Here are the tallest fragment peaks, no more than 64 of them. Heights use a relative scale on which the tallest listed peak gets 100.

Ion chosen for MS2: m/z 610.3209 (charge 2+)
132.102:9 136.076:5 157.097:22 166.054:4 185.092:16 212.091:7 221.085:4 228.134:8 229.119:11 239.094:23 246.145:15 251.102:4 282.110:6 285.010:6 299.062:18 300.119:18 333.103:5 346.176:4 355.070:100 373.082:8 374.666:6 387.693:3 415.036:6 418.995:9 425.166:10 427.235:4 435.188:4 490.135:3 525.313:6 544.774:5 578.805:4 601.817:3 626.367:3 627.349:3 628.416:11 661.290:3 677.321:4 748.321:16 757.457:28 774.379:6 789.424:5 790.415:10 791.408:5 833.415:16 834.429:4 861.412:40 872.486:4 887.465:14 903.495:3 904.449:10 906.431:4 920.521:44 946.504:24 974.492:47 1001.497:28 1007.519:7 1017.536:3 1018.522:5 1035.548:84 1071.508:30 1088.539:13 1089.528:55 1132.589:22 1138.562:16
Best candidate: SPDYERIINL
Assignment confidence: high, 99%
Monoisotopic mass: 1218.6245 Da
Precursor mass error: +2.3 ppm
Intensity explained: 54%
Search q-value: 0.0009
Protein: Aldehyde dehydrogenase family 3 member A2 (ALDH3A2, P51648)
Position in protein: 276-285
Assignments: 132.102 y1 +L | 246.145 y2 +N | 628.416 y5 +RII | 757.457 y6 +E | 920.521 y7 +Y | 1035.548 y8 +D | 185.092 b2 +SP | 300.119 b3 +D | 748.321 b6 +YER | 374.666 b6++ | 861.412 b7 +I | 974.492 b8 +I | 1088.539 b9 +N | 544.774 b9++ | 228.134 y2-H2O | 229.119 y2-NH3 | 903.495 y7-NH3 | 1017.536 y8-H2O | 1018.522 y8-NH3 | 282.110 b3-H2O | 1071.508 b9-NH3 | 157.097 a2 | 833.415 a7 | 946.504 a8 | 661.290 int. PDYER | 774.379 int. PDYERI | 136.076 immonium Y

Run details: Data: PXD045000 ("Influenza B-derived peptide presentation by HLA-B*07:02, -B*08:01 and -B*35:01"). The sample derives from Homo sapiens. Sample conditions: strain: C1R.B*07:02; material: B-lymphoblastoid cells; genotype: transfected with HLA-B*07:02; treatment: uninfected; extract: HLA class I peptides immunopurified with W6/32 antibody; fraction: pool 4. No enzymatic digestion preceded the measurement of these peptides. Spectra were acquired on Q Exactive.